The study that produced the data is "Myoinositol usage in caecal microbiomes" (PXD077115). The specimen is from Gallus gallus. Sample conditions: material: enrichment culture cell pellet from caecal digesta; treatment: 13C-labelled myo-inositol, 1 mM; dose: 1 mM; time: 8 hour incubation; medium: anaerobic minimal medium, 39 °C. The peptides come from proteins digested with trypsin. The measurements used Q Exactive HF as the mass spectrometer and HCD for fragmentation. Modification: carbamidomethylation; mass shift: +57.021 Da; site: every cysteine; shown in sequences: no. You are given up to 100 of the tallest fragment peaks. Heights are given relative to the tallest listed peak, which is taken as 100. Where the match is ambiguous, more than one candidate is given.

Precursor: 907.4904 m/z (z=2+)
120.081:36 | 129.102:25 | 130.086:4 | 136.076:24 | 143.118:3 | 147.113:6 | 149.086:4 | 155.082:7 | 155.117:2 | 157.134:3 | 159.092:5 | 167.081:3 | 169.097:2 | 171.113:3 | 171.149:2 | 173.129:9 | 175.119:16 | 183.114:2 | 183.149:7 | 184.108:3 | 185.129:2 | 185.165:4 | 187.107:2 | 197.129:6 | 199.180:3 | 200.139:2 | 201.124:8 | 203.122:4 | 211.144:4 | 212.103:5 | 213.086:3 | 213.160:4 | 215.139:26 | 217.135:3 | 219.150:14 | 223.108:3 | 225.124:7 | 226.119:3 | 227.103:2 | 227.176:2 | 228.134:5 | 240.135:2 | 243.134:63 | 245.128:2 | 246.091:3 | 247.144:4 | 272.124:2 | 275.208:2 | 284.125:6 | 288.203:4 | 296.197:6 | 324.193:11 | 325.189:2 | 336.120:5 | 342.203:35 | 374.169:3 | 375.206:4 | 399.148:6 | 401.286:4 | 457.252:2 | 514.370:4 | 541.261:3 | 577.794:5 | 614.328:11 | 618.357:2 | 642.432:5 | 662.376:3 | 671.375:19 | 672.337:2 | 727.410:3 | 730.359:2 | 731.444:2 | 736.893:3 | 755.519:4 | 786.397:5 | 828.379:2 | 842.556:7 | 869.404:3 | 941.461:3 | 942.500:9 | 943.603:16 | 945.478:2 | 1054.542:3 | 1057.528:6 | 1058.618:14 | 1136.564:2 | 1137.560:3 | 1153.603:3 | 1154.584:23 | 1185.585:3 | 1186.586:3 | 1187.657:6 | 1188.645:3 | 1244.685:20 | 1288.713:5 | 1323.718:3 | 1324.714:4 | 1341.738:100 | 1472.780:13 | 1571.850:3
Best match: ELVMPGEDTSLQLLLR
ID confidence: 99%
Also possible: none found
Mods: none; Monoisotopic mass: 1812.9655 Da; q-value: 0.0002; Protein: Elongation factor Tu (TUFM, A0A1X9WEL5); Position in protein: 377-392; Taxon: Gallus gallus
Explained peaks: 155.082 (PG internal), 173.129 (SL-CO internal), 175.119 (y1), 183.114 (SL-H2O internal), 185.165 (LV-CO internal), 199.180 (LL-CO internal), 201.124 (SL internal), 213.160 (LV internal), 215.139 (a2), 225.124 (b2-H2O), 227.176 (LL internal), 243.134 (b2), 284.125 (PGE internal), 288.203 (y2), 324.193 (b3-H2O), 342.203 (b3), 401.286 (y3), 514.370 (y4), 614.328 (y11-NH3++), 642.432 (y5), 662.376 (y12-H2O++), 671.375 (y12++), 736.893 (y13++), 755.519 (y6), 842.556 (y7), 943.603 (y8), 1058.618 (y9), 1187.657 (y10), 1244.685 (y11), 1323.718 (y12-H2O), 1324.714 (y12-NH3), 1341.738 (y12), 1472.780 (y13), 1571.850 (y14)